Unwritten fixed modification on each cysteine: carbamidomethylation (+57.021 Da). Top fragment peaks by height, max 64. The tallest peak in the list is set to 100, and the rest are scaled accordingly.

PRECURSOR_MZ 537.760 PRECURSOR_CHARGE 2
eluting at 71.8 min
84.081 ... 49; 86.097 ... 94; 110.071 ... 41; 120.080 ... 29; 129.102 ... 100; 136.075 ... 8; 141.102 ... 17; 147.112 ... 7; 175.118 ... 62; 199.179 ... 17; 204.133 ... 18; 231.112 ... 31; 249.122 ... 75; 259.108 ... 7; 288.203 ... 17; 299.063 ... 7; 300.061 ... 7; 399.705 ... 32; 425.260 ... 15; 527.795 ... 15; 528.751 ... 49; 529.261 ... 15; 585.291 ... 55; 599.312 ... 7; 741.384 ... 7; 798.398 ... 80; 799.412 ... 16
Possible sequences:
  EFGGVCHLR, probability 99%
PTMs: only the fixed ones
Calculated mass: 1073.5076 Da
Explained intensity: 64%
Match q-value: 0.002
Protein's organism: Pseudomonas putida
Neutral mass: 1073.505 Da
Matched peaks: 86.097 imm(L/I), 798.398 y7, 249.122 a2, 175.118 y1, 585.291 y4, 528.751 precursor-H2O++, 110.071 imm(H), 399.705 y7++, 120.080 imm(F), 288.203 y2, 425.260 y3, 741.384 y6, 259.108 b2-H2O

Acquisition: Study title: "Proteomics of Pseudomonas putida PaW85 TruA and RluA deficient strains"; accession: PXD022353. The biological material was derived from Pseudomonas putida KT2440. Recorded for this sample: strain: PaW85 (KT2440 isogenic); material: whole cells; genotype: rluA deletion; medium: M9 glucose + casamino acids; time: mid-log phase. Enzymatic digestion was performed using trypsin. The data come from LTQ Orbitrap XL.